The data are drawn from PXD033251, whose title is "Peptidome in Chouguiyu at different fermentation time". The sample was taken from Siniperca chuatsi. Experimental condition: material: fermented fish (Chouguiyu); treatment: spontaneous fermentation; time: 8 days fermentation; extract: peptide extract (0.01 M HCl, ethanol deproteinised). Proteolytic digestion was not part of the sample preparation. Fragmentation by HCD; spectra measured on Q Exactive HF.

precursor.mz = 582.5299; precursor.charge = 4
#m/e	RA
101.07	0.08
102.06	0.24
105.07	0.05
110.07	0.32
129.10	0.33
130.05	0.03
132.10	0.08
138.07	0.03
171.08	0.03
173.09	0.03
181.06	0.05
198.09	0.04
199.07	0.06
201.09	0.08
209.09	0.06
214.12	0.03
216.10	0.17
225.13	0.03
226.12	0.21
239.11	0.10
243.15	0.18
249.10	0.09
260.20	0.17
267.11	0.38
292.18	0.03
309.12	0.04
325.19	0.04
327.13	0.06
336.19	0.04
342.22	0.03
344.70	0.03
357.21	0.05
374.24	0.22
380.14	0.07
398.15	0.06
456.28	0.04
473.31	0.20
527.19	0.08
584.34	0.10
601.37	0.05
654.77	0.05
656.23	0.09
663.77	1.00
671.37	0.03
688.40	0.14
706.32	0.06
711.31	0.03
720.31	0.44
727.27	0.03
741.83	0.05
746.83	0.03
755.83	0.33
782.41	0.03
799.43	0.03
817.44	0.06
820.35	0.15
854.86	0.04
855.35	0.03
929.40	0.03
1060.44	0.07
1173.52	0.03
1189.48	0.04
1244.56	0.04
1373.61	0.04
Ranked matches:
1. HEMEEAQERADIAESQVNKL (confidence 99%)
Modified residues: none | Molecular formula: C95H155N29O37S | Calculated mass: 2326.0859 Da | Bond coverage: 14 of 19 | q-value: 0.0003
Explained peaks: 132.10: y1; 260.20: y2; 374.24: y3; 473.31: y4; 601.37: y5; 688.40: y6; 344.70: y6^2; 817.44: y7; 267.11: b2; 398.15: b3; 527.19: b4; 656.23: b5; 727.27: b6; 663.77: b11^2; 720.31: b12^2; 755.83: b13^2; 820.35: b14^2; 357.21: y3-NH3; 456.28: y4-NH3; 584.34: y5-NH3; 671.37: y6-NH3; 336.19: y6-NH3^2; 799.43: y7-H2O; 249.10: b2-H2O; 380.14: b3-H2O; 654.77: b11-H2O^2; 711.31: b12-H2O^2; 746.83: b13-H2O^2; 854.86: b15-H2O^2; 239.11: a2; 173.09: internal-EA-CO; 198.09: internal-SQ-H2O; 201.09: internal-EA; 214.12: internal-VN; 216.10: internal-SQ; 243.15: internal-NK; 342.22: internal-VNK; 101.07: Q immonium; 102.06: E immonium; 110.07: H immonium